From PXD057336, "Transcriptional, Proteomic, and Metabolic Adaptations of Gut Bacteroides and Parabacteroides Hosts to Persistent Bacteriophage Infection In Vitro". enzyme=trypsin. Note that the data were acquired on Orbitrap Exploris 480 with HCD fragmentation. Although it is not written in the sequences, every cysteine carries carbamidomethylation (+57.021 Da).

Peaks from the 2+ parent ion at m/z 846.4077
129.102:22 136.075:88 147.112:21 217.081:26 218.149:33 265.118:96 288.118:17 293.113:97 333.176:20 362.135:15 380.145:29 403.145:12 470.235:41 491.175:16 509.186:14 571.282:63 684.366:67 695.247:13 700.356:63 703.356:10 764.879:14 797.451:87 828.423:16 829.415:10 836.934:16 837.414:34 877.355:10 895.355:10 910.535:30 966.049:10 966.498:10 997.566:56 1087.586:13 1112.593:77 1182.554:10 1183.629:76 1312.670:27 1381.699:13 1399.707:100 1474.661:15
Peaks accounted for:
  1399.707 y13
  293.113 b2
  265.118 a2
  136.075 immonium Y
  797.451 y7
  1112.593 y10
  1183.629 y11
  684.366 y6
  571.282 y5
  700.356 y13^2
  997.566 y9
  470.235 y4
  218.149 y2
  910.535 y8
  380.145 b3
  1312.670 y12
  217.081 int(ES)
  129.102 y1-18
  147.112 y1
  333.176 y3
  288.118 int(SEA)
  491.175 b4-18
  1474.661 b13
  362.135 b3-18
  509.186 b4
  764.879 y14^2
  695.247 b6
  1381.699 y13-18
  403.145 int(SEAD)
  877.355 b8-18
Possible peptides:
1. YESEADSIILTHDAK (confidence 99%)
Modified residues: none
Error: -2.5 ppm
Intensity explained: 90%
Backbone bonds with an ion: 14 of 14
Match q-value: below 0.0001